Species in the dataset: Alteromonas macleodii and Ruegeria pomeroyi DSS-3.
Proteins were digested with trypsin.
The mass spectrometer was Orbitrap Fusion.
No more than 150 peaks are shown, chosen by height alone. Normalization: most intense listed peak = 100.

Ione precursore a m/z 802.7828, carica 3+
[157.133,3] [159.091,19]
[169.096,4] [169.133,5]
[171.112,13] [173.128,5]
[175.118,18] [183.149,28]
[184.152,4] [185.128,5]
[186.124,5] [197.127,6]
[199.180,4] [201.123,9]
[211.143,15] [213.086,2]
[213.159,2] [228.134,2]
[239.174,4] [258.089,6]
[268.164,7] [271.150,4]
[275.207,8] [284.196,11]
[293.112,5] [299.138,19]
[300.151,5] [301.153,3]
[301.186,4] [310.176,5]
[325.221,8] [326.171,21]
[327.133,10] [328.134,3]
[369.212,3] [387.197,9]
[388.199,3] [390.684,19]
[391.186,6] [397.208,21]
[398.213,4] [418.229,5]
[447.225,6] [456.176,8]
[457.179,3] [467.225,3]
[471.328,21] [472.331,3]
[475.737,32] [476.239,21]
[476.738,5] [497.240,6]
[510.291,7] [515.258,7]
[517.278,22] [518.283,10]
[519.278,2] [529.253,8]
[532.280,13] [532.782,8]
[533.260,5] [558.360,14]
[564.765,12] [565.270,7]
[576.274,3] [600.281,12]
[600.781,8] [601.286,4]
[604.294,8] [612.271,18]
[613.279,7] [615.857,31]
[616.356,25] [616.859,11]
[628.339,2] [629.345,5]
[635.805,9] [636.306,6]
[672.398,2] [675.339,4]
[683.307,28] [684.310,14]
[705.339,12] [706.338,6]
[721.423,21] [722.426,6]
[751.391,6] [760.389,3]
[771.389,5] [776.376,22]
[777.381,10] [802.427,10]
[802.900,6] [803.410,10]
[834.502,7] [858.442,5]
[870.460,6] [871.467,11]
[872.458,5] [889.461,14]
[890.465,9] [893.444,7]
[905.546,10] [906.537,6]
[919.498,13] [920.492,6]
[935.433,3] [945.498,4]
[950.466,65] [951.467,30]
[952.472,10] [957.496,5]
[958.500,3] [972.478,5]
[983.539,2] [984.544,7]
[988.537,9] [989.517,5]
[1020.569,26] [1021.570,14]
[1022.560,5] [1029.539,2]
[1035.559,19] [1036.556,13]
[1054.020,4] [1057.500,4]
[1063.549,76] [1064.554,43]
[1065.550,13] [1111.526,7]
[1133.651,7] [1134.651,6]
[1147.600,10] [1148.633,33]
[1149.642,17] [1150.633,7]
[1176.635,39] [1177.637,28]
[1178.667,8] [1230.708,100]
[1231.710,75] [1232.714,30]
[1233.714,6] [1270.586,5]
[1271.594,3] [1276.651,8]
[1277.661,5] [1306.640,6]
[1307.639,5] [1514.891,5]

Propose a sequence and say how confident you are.
NRPEDAPIGLIPIDAIYSPVKK [confident, 99%]

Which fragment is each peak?
157.133 (internal AI-CO) | 169.096 (internal AP) | 169.133 (internal PV-CO) | 171.112 (internal IG) | 183.149 (internal PI-CO) | 184.152 (internal PI-CO iso1) | 185.128 (internal AI) | 197.127 (internal PV) | 211.143 (internal PI) | 268.164 (internal PIG) | 271.150 (b2) | 275.207 (y2) | 284.196 (internal IGL) | 325.221 (internal PVK) | 326.171 (internal PID) | 390.684 (b7^2) | 391.186 (b7^2 iso1) | 397.208 (internal DAPI) | 398.213 (internal DAPI iso1) | 447.225 (b8^2) | 467.225 (b9-NH3^2) | 471.328 (y4) | 472.331 (y4 iso1) | 475.737 (b9^2) | 476.239 (b9^2 iso1) | 476.738 (b9^2 iso2) | 497.240 (b4) | 510.291 (internal PIDAI) | 532.280 (b10^2) | 532.782 (b10^2 iso1) | 558.360 (y5) | 612.271 (b5) | 613.279 (b5 iso1) | 615.857 (y11^2) | 616.356 (y11^2 iso1) | 616.859 (y11^2 iso2) | 628.339 (b12-H2O^2) | 672.398 (y12^2) | 683.307 (b6) | 684.310 (b6 iso1) | 721.423 (y6) | 722.426 (y6 iso1) | 834.502 (y7) | 893.444 (b8) | 905.546 (y8) | 950.466 (b9) | 951.467 (b9 iso1) | 952.472 (b9 iso2) | 1020.569 (y9) | 1021.570 (y9 iso1) | 1035.559 (a10) | 1036.556 (a10 iso1) | 1063.549 (b10) | 1064.554 (b10 iso1) | 1065.550 (b10 iso2) | 1133.651 (y10) | 1134.651 (y10 iso1) | 1148.633 (a11) | 1149.642 (a11 iso1) | 1176.635 (b11) | 1177.637 (b11 iso1) | 1230.708 (y11) | 1231.710 (y11 iso1) | 1232.714 (y11 iso2) | 1233.714 (y11 iso3)
Probable co-eluting peptide: YYEYIELLQPDR [z=2] - 175.118 (y1) | 327.133 (b2) | 387.197 (y3) | 456.176 (b3) | 515.258 (y4) | 870.460 (y7)